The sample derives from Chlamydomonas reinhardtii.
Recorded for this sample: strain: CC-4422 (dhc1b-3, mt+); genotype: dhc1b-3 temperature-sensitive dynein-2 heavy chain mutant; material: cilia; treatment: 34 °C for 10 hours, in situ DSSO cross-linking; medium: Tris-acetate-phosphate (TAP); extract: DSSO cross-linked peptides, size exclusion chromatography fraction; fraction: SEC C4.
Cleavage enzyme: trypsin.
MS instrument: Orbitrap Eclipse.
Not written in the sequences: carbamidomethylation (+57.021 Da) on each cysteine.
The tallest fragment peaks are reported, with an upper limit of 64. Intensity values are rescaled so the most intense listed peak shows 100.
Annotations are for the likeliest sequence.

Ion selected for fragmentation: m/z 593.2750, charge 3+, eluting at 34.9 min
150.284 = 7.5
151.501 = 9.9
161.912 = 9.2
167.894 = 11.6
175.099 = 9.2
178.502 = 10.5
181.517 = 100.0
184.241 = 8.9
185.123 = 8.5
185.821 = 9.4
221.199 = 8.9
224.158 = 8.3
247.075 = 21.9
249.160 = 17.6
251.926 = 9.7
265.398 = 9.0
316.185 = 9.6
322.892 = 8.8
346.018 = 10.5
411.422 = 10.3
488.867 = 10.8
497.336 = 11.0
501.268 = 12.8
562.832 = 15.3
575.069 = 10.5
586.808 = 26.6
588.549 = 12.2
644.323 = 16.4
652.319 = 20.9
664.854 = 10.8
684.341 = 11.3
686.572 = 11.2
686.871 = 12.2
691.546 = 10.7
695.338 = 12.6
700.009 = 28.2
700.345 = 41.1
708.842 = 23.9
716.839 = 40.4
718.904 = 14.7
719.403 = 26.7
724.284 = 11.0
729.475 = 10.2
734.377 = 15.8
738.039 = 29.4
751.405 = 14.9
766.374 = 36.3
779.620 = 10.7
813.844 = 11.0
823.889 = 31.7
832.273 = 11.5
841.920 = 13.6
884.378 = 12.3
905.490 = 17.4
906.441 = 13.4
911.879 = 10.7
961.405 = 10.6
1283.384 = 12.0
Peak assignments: 716.84 (y13^2+), 766.37 (y14^2+), 823.89 (y15^2+), 247.08 (b2), 652.32 (y12^2+), 905.49 (y8), 734.38 (y14-64^2+)
Candidate: MDVEDPDAPKLSSAM[Oxidation]R (0.90)
Molecular formula: C72H120N20O28S2 | Calculated monoisotopic mass: 1776.8022 Da | Error: +0.5 ppm | Bond coverage: 5 of 15 | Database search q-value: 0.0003 | Species: Chlamydomonas reinhardtii | Residues whose order the peaks leave open: D5-A8, P9-R16